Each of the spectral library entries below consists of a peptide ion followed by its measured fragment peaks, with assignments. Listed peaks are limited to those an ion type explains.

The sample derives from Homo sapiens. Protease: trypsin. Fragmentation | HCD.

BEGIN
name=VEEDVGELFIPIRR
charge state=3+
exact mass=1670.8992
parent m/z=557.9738
201.123=999 [a2]
600.370=864 [y10++]
722.403=689 [y12++]
175.119=588 [y1]
550.832=567 [y9++]
786.924=466 [y13++]
229.118=372 [b2]
541.357=314 [y4]
120.081=298 [imm F]
657.881=248 [y11++]
524.332=218 [y4-NH3]
713.396=184 [y12-H2O++]
457.805=175 [y7++]
777.919=168 [y13-H2O++]
784.487=166 [y6-NH3]
187.072=134 [internal GE]
654.443=126 [y5]
183.148=124 [internal IP-CO]
271.182=96 [y4++]
637.415=95 [y5-NH3]
300.156=91 [internal GEL]
897.567=90 [y7-NH3]
1083.645=84 [y9-NH3]
374.119=79 [internal EED]
112.088=76 [imm R-NH3]
286.140=73 [internal VGE]
158.093=65 [y1-NH3]
245.075=64 [internal ED]
211.145=62 [internal IP]
169.061=51 [internal GE-H2O]
END
Est. probability: 99%

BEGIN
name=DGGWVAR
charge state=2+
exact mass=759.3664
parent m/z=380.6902
175.119=999 [y1]
159.092=860 [imm W]
345.225=845 [y3]
588.333=368 [y5]
173.056=344 [b2]
145.061=337 [a2]
246.156=306 [y2]
158.092=208 [y1-NH3]
257.644=179 [y4-NH3++]
266.159=126 [y4++]
229.128=116 [y2-NH3]
END
Est. probability: 98%

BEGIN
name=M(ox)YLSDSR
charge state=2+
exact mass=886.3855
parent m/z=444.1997
262.151=999 [y2]
577.294=399 [y5]
283.111=346 [a2]
464.210=344 [y4]
740.357=144 [y6]
175.119=141 [y1]
136.075=124 [imm Y]
311.107=84 [b2]
412.200=75 [precursor-CH4SO++]
360.194=64 [b3-CH4SO]
245.124=63 [y2-NH3]
424.190=62 [b3]
377.177=61 [y3]
247.108=57 [b2-CH4SO]
158.093=51 [y1-NH3]
562.251=34 [b5-CH4SO]
559.284=28 [y5-H2O]
435.689=26 [precursor-NH3++]
447.186=25 [y4-NH3]
112.087=22 [imm R-NH3]
560.272=20 [y5-NH3]
722.347=19 [y6-H2O]
203.066=18 [internal SD]
446.198=17 [y4-H2O]
244.141=13 [y2-H2O]
END
Est. probability: 99%